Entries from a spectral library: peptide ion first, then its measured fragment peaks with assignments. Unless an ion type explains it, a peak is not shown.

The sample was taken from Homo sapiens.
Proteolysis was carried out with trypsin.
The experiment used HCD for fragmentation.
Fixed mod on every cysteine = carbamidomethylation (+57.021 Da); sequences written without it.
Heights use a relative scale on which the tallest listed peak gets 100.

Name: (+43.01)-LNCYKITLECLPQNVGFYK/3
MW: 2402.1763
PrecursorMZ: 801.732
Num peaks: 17
187.144 5 int(IT-CO)
215.139 5 int(IT)
226.118 10 int(PQ)
310.176 9 y2
340.161 10 int(PQN)
460.221 10 b7-NH3 2+
476.748 25 y8 2+
514.266 15 y4
533.297 5 y9 2+
613.329 5 y5
705.299 5 b5-NH3
722.323 9 b5
727.373 12 y6
835.411 9 b6
918.450 9 b7-H2O
952.487 100 y8
1225.623 10 y10
Estimated confidence: 0.85
Not ruled out: LNCYK(+43.01)ITLECLPQNVGFYK 0.15